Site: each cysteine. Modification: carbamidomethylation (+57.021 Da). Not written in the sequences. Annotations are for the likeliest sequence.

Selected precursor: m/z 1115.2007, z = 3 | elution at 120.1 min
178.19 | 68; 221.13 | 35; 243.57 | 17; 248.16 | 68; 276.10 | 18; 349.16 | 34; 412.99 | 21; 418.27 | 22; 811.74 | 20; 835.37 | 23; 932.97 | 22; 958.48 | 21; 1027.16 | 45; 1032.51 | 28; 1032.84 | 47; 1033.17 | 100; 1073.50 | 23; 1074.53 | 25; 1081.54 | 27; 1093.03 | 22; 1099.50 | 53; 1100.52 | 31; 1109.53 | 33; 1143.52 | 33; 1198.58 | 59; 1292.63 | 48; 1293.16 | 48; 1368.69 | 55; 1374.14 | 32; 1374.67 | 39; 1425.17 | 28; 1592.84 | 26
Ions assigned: a2 at 221.13, y2 at 248.16, internal PNH at 349.16, y4 at 418.27, b19^2 at 1073.50, y10 at 1099.50, prec-NH3^3 at 1109.53, b10-NH3 at 1143.52, y11 at 1198.58, y24^2 at 1292.63, y13 at 1368.69, y25^2 at 1374.14
Peptide: TFPNHYSIVTGLYEESHGIVANSMYDAVTK
Assignment confidence: toss-up

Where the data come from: organism=Homo sapiens. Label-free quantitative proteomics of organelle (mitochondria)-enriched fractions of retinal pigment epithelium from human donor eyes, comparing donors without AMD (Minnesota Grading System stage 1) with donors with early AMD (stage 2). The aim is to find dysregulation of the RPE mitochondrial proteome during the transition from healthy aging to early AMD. Experimental condition: material: retinal pigment epithelium, organelle-enriched fraction; clinical group: early AMD (Minnesota Grading System stage 2). Digest: trypsin. Acquired on Orbitrap Fusion Lumos.